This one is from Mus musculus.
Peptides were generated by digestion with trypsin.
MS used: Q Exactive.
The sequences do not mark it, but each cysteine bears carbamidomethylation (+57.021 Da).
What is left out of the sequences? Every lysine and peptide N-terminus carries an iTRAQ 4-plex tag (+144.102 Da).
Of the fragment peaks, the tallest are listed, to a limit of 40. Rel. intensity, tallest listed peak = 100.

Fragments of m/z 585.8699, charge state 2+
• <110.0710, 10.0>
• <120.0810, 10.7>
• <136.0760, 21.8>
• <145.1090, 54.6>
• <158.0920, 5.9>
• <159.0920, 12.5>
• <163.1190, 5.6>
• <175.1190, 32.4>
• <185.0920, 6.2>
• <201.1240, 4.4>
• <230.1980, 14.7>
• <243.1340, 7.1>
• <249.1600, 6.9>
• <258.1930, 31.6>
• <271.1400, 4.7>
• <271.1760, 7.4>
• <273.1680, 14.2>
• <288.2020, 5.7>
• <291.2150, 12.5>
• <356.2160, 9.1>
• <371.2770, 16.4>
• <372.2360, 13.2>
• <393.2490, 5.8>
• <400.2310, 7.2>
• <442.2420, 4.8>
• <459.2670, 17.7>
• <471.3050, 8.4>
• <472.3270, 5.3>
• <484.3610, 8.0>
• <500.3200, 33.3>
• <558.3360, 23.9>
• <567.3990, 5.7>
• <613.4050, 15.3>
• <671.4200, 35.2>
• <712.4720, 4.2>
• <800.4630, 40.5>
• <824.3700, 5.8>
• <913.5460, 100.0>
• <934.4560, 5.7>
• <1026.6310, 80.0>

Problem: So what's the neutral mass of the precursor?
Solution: 1169.725 Da, from (m/z − 1.00728) × 2.

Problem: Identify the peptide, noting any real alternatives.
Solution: ILEIVGNIR, probability 99%

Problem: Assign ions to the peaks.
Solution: 175.1190 (y1); 288.2020 (y2); 459.2670 (y4); 558.3360 (y5); 671.4200 (y6); 800.4630 (y7); 913.5460 (y8); 258.1930 (b1); 371.2770 (b2); 500.3200 (b3); 613.4050 (b4); 712.4720 (b5); 158.0920 (y1-NH3); 271.1760 (y2-NH3); 442.2420 (y4-NH3); 230.1980 (a1); 472.3270 (a3); 243.1340 (internal LE); 271.1400 (internal VGN); 356.2160 (internal LEI); 145.1090 (intact tag)

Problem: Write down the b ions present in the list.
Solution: b1, b2, b3, b4 and b5.

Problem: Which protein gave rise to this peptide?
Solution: Coiled-coil domain-containing protein 22 (Ccdc22, Q9JIG7), residues 497 to 505.

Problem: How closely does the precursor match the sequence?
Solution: The m/z should be 585.8700 in theory, so the error is -0.1 ppm.